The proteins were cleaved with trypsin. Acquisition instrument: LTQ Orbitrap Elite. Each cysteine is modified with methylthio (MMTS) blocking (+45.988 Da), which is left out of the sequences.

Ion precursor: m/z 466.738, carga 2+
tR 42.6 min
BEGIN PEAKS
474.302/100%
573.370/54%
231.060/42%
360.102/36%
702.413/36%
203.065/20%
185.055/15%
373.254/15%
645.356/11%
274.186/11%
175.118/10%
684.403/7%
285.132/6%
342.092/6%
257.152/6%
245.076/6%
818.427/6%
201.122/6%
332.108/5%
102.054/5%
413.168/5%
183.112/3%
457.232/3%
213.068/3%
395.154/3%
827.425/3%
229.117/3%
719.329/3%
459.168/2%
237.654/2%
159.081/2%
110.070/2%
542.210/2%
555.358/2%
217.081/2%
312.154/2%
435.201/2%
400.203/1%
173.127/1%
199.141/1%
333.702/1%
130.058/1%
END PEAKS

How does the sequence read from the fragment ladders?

For precursor m/z 466.738 and charge 2+: neutral mass 931.461 Da.

y fragments, read from the C-terminus, starting with one water and one proton (19.018):
y1 175.118: +156.100 = R
y2 274.186: +99.068 = V
y3 373.254: +99.068 = V
y4 474.302: +101.048 = T
y5 573.370: +99.068 = V
y6 702.413: +129.043 = E
From the end of the y ladder to the whole peptide (MH+): 230.06 = tentatively D + D

b-ion series, N-terminus onward, starting at 1.007 (a proton):
b2 231.060: +230.053 = tentatively D + D
b3 360.102: +129.042 = E
b4 459.168: +99.066 = V

Reading, N- to C-terminus: (230.053 Da)EVTVVR (unresolved stretches are given as masses).

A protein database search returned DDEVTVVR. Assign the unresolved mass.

The gap of 230.053 is DD, calculated 230.054.
Total: 931.461 Da calculated, 931.461 Da from the precursor.

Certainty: almost certain, 99%
Peak assignments: 102.054: immonium E; 173.127: internal-VT-CO; 175.118: y1; 183.112: internal-VT-H2O; 201.122: internal-VT; 203.065: a2; 217.081: internal-DE-CO; 229.117: internal-EV; 231.060: b2; 237.654: y4++; 245.076: internal-DE; 274.186: y2; 332.108: a3; 342.092: b3-H2O; 360.102: b3; 373.254: y3; 459.168: b4; 474.302: y4; 542.210: b5-H2O; 555.358: y5-H2O; 573.370: y5; 684.403: y6-H2O; 702.413: y6